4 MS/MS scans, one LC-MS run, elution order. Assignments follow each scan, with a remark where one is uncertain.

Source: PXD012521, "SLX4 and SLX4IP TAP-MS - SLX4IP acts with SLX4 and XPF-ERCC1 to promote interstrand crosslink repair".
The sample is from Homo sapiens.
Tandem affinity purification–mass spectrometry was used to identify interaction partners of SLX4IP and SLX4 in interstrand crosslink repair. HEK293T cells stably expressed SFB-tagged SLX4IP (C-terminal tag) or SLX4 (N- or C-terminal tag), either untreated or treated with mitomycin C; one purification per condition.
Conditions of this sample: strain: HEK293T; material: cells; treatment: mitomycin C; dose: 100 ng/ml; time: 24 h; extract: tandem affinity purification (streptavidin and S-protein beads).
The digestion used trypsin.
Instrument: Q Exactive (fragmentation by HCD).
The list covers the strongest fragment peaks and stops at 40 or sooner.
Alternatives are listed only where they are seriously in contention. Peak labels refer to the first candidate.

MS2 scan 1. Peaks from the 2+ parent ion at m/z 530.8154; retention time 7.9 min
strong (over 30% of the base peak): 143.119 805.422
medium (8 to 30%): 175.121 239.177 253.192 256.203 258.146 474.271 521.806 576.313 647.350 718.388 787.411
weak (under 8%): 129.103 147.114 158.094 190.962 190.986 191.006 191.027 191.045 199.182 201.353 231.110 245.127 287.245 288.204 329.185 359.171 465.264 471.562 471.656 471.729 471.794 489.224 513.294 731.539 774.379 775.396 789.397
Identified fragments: none
Candidate: none found

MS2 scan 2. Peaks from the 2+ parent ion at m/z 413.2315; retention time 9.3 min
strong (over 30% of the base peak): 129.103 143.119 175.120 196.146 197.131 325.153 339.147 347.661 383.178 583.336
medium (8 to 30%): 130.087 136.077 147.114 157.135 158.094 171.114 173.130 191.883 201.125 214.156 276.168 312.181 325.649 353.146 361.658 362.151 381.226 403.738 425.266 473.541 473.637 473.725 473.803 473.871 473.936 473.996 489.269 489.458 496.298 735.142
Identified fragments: none
Candidate: none found

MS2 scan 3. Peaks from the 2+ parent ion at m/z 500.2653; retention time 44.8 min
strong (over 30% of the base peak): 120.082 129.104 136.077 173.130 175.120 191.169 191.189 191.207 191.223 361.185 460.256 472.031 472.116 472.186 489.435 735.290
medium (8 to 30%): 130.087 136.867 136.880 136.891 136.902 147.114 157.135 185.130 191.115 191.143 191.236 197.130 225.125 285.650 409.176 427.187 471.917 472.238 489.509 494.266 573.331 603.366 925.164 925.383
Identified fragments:
175.120  y1 +R
361.185  y3 +GE
460.256  y4 +V
225.125  b2 +[-17.0265]-QL
427.187  b4 +DS
409.176  b4-H2O
197.130  a2
Candidate: [-17.0265]-QLDSIVGER
Confidence: fair, 80%

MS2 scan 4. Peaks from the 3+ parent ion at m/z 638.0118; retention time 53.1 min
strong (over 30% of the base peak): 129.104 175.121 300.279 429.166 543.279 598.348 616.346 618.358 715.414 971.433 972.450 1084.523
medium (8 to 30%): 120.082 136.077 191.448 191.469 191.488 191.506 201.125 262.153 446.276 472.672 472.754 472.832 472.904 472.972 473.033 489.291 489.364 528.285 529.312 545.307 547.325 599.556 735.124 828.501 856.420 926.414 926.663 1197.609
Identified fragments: none
Candidate: unassigned